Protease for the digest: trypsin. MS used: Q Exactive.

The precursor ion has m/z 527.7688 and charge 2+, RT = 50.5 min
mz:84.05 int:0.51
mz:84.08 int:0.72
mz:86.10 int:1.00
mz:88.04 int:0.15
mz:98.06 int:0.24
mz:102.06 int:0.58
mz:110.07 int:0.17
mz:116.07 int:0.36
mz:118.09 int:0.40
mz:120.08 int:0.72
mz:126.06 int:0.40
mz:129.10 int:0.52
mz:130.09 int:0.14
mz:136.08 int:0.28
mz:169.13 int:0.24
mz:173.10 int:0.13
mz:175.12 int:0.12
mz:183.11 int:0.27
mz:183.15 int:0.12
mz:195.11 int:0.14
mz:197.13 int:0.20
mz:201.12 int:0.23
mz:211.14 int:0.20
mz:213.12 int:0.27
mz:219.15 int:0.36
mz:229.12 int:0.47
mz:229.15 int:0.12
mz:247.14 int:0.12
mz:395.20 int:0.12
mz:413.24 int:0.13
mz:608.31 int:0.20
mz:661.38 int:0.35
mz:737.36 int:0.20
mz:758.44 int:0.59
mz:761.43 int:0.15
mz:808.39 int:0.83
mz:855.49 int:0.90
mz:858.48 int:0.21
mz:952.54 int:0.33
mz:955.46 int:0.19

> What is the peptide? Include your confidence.
VFAENVYGR [confident, 99%]

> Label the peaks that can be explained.
m/z 84.05: Imm-E-H2O
m/z 102.06: Imm-E
m/z 120.08: Imm-F
m/z 136.08: Imm-Y
m/z 175.12: y1
m/z 219.15: a2
m/z 247.14: b2
m/z 395.20: y3
m/z 608.31: y5
m/z 737.36: y6
m/z 808.39: y7
m/z 955.46: y8

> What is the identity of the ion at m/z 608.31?
m/z 608.31 represents y5, namely the last 5 residues (NVYGR), charge 1+.

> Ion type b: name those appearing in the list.
b2.